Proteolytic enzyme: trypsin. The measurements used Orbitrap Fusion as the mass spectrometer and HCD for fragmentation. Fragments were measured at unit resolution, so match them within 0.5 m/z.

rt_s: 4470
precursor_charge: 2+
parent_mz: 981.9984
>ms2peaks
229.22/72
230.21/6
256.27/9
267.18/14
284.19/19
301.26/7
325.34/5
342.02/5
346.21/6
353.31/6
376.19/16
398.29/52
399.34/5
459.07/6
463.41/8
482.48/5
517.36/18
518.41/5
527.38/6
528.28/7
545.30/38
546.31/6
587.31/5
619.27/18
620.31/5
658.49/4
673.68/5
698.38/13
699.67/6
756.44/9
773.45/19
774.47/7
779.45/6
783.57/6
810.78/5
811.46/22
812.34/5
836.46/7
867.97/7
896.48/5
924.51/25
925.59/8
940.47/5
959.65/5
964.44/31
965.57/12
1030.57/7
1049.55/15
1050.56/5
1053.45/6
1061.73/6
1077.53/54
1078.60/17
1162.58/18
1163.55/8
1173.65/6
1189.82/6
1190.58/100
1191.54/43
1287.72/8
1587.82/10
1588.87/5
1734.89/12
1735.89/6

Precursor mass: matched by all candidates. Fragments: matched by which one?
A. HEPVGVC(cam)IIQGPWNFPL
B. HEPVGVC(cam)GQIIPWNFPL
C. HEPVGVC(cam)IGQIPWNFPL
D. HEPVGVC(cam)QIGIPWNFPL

HEPVGVC(cam)GQIIPWNFPL, option B.

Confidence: 99%
Fragment assignments: 229.22: y2 | 376.19: y3 | 773.45: y6 | 267.18: b2 | 463.41: b4 | 619.27: b6 | 779.45: b7 | 836.46: b8 | 964.44: b9 | 1077.53: b10 | 1190.58: b11 | 1287.72: b12 | 1587.82: b14 | 1734.89: b15 | 867.97: b15 2+ | 658.49: y5-H2O | 756.44: y6-NH3 | 346.21: b3-H2O | 1173.65: b11-NH3 | 1049.55: a10 | 1162.58: a11 | 620.31: b6 iso1 | 774.47: y6 iso1 | 965.57: b9 iso1 | 1078.60: b10 iso1 | 1191.54: b11 iso1 | 1588.87: b14 iso1 | 1735.89: b15 iso1